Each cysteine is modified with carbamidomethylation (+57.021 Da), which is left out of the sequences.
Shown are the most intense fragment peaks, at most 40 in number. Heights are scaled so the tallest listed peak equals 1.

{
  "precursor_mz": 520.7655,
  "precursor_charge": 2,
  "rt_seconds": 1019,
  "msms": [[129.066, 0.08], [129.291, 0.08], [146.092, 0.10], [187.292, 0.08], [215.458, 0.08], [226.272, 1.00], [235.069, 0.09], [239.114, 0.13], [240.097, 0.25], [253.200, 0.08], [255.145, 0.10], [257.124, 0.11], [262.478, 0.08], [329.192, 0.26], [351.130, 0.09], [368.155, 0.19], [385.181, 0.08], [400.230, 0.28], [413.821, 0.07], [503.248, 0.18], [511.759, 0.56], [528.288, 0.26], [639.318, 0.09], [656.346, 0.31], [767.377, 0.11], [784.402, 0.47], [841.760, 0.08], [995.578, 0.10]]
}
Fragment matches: y3 (329.19); y4 (400.23); y5 (528.29); y6 (656.35); y7 (784.40); b2 (257.12); b3 (385.18); y2-NH3 (255.15); y6-NH3 (639.32); y7-NH3 (767.38); b2-H2O (239.11); b2-NH3 (240.10); b3-NH3 (368.16); parent-H2O²⁺ (511.76); int. AG (129.07)
Peptide: QQQQQAGPR (almost certain, 99%)
Modifications: none
Chemical formula: C41H69N17O15
Matched intensity: 61%
Cleavages seen: 5 of 8
Protein match: Nucleoplasmin-like domain-containing protein (CHLRE_12g551050v5, A0A2K3D658)
Location: 279-287
Residues whose order the peaks leave open: G7-R9

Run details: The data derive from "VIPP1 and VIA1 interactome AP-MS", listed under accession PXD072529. Species in the dataset: Synechocystis sp. PCC 6803 and Chlamydomonas reinhardtii. Sample details: extract: co-immunoprecipitation eluate, in-gel trypsin digest. For digestion, trypsin was used. Fragmentation | HCD.